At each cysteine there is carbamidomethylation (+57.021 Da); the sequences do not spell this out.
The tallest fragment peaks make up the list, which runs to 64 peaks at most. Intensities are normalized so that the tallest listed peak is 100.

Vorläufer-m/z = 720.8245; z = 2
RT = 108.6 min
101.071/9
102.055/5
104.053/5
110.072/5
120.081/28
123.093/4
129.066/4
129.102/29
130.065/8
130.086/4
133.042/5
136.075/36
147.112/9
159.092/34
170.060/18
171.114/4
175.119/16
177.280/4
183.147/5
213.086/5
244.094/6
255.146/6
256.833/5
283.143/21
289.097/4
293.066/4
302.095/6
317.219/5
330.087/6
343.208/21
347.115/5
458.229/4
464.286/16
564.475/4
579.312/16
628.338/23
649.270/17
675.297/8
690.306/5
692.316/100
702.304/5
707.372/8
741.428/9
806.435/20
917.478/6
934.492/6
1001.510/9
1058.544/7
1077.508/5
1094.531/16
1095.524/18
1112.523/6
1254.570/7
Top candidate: WCCQVQDFGLK (0.99)
Mods: only the fixed ones
Formula: C63H93N17O18S2
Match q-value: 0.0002
Species: Mus musculus
Labelled peaks: 101.071 is imm. Q; 120.081 is imm. F; 129.102 is y1-H2O; 130.086 is y1-NH3; 133.042 is imm. C(cam); 147.112 is y1; 159.092 is imm. W; 317.219 is y3; 347.115 is b2; 464.286 is y4; 579.312 is y5; 707.372 is y6; 806.435 is y7; 917.478 is y8-NH3; 934.492 is y8; 1077.508 is y9-NH3; 1094.531 is y9; 1254.570 is y10

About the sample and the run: Sample organism: Mus musculus. Experimental condition: material: whole brain lysate immunoprecipitate; treatment: anti-Gαo IP, GTPγS; dose: 100 µM nucleotide; extract: gel plug in-gel tryptic digest. Protease used: trypsin. The measurements used Q Exactive Plus as the mass spectrometer and HCD for fragmentation.